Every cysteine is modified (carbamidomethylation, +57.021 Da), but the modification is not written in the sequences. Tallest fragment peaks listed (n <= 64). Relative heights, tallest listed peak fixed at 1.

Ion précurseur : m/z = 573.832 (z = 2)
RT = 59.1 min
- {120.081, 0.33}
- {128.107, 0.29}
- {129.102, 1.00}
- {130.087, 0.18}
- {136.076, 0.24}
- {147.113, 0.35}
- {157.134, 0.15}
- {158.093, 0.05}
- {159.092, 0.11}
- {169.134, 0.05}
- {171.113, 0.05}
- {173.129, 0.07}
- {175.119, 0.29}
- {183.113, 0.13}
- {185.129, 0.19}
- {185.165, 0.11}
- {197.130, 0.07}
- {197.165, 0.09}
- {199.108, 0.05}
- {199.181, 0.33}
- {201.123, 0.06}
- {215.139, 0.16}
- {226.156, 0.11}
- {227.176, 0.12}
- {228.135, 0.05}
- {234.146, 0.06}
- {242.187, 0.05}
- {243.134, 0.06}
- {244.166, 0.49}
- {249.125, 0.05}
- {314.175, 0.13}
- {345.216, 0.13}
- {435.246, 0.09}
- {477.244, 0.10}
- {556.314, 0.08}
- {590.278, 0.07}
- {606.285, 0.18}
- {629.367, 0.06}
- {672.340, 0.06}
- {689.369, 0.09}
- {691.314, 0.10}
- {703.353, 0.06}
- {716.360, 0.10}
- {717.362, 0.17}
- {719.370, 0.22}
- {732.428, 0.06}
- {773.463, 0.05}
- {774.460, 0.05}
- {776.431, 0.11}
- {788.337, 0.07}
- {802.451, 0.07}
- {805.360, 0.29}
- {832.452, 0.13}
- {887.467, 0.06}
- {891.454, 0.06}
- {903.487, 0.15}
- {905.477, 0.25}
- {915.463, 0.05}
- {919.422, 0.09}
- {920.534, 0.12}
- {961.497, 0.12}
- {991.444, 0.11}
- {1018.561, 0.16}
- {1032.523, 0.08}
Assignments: 147.113 (y1), 244.166 (y2), 345.216 (y3), 629.367 (y6), 776.431 (y7), 905.477 (y8), 1018.561 (y9), 242.187 (b2), 689.369 (b6), 802.451 (b7), 903.487 (b8), 129.102 (y1-H2O), 130.087 (y1-NH3), 226.156 (y2-H2O), 887.467 (y8-H2O), 672.340 (b6-NH3), 774.460 (a7), 120.081 (imm(F))
Shortlist: {"KLEFGNITPK": 0.99}
Mods: none
Source protein: Microtubule-associated protein (100302034, A0A8R2LVT3)
Species: Bombyx mori
Residues the ladder does not order: G5-N6
Probably mixed in: LAELLESQSR [z=2] - 175.119 (y1), 185.129 (b2), 314.175 (b3), 477.244 (y4), 606.285 (y5), 719.370 (y6), 832.452 (y7), 961.497 (y8)

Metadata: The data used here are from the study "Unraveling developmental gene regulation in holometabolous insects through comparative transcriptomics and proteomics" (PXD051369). The analysed material came from Bombyx mori. Sample conditions: material: whole animal; time: pupa, day 3 post-pupation; stage: pupa. The protease used was trypsin. These are HCD spectra acquired on Orbitrap Exploris 480.